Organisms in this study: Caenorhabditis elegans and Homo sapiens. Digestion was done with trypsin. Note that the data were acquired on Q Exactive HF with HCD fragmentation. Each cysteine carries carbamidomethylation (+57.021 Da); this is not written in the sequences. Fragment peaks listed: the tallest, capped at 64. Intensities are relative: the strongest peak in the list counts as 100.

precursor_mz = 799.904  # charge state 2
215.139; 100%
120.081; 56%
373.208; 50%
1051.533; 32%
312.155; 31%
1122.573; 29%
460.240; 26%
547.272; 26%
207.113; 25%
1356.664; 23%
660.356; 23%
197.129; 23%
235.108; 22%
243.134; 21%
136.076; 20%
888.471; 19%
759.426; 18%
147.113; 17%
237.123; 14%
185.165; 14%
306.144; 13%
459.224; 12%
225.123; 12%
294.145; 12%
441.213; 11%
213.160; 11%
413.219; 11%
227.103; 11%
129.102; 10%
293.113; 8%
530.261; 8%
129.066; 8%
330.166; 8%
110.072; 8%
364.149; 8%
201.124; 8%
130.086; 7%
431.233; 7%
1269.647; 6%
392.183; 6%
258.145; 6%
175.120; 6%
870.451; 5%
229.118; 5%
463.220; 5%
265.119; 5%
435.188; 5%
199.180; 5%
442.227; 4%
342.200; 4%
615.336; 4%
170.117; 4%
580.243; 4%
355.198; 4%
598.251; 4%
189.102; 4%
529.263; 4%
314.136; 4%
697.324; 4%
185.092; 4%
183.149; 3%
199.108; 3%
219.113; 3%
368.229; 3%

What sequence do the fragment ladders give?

Charge 2+ and m/z 799.904 put the neutral mass of the precursor at 1597.793 Da.

For the y series, read from the C-terminus and start from water plus a proton (19.018):
y1 147.113: +128.095 = K
y3 373.208: +226.095 = a gap (could be E + P, in either order)
y4 460.240: +87.032 = S
y5 547.272: +87.032 = S
y6 660.356: +113.084 = L/I
y7 759.426: +99.070 = V
y8 888.471: +129.045 = E
y9 1051.533: +163.062 = Y
y10 1122.573: +71.040 = A
y11 1269.647: +147.074 = F
y12 1356.664: +87.017 = S
Beyond the last y ion, up to the whole peptide (MH+): 242.14 = a gap (could be E + L/I, or K + N, in either order)

In the b series, reading runs from the N-terminus and begins at a proton (1.007):
b2 243.134: +242.127 = a gap (could be E + L/I, or K + N, in either order)
b3 330.166: +87.032 = S

So far the sequence reads <gap 242.127>SFAYEVLSS<gap 226.095>K, with masses in place of the unread parts. Any L could be I.

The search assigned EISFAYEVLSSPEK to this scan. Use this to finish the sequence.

242.127 Da is EI, whose residues add up to 242.127.
226.095 Da is PE, whose residues add up to 226.095.
Calculated mass 1597.788 Da; observed 1597.793 Da.

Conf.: 99%
Marked peaks:
120.081,imm. F
129.102,y1-H2O
130.086,y1-NH3
136.076,imm. Y
147.113,y1
185.092,internal SP
185.165,internal VL-CO
199.108,internal PE-CO
201.124,internal IS
207.113,internal SF-CO
213.160,internal VL
215.139,a2
219.113,internal FA
225.123,b2-H2O
227.103,internal PE
229.118,internal EV
235.108,internal SF
243.134,b2
258.145,y2-H2O
265.119,internal YE-CO
293.113,internal YE
306.144,internal SFA
312.155,b3-H2O
314.136,internal SPE
330.166,b3
342.200,internal EVL
355.198,y3-H2O
364.149,internal AYE
373.208,y3
392.183,internal YEV
442.227,y4-H2O
459.224,b4-H2O
460.240,y4
463.220,internal AYEV
529.263,y5-H2O
530.261,b5-H2O
547.272,y5
660.356,y6
759.426,y7
870.451,y8-H2O
888.471,y8
1051.533,y9
1122.573,y10
1269.647,y11
1356.664,y12